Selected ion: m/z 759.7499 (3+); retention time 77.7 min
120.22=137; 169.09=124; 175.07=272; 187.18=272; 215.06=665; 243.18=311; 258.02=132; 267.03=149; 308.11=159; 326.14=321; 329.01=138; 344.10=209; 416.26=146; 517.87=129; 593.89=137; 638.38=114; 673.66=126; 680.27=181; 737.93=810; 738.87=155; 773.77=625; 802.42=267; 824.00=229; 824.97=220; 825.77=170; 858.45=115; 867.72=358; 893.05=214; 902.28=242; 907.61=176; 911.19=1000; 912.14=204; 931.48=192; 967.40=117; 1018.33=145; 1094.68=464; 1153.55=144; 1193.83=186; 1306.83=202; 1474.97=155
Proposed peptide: ELTLSSTAPALVYEEGSLIKR, 0.99
Monoisotopic mass: 2276.2264 Da
Precursor mass error: +0.7 ppm
Cleavages seen: 13 of 20
Organism: Methylorubrum extorquens
Matched peaks:
120.22=137 (none); 169.09=124 (none); 175.07=272 (y1); 187.18=272 (none); 215.06=665 (a2); 243.18=311 (b2); 258.02=132 (none); 267.03=149 (none); 308.11=159 (none); 326.14=321 (b3-H2O); 329.01=138 (none); 344.10=209 (b3); 416.26=146 (y3); 517.87=129 (none); 593.89=137 (none); 638.38=114 (none); 673.66=126 (none); 680.27=181 (none); 737.93=810 (y13²⁺); 738.87=155 (none); 773.77=625 (y14²⁺); 802.42=267 (y7); 824.00=229 (y15²⁺); 824.97=220 (none); 825.77=170 (none); 858.45=115 (none); 867.72=358 (y16²⁺); 893.05=214 (none); 902.28=242 (y17-H2O²⁺); 907.61=176 (none); 911.19=1000 (y17²⁺); 912.14=204 (none); 931.48=192 (y8 or b18²⁺); 967.40=117 (y18²⁺); 1018.33=145 (y19²⁺); 1094.68=464 (y9); 1153.55=144 (none); 1193.83=186 (y10); 1306.83=202 (y11); 1474.97=155 (y13)

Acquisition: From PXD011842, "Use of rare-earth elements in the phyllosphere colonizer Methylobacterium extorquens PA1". Organism(s): Methylorubrum extorquens PA1. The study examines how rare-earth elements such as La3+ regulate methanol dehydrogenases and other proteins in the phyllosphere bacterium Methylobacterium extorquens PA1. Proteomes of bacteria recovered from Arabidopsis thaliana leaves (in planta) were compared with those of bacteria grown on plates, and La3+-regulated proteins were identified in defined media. Sample details: strain: PA1; material: bacterial cells. Digestion enzyme: trypsin. Fragmentation by HCD; spectra measured on Orbitrap Fusion. MS2 resolution: low (0.5 m/z tolerance).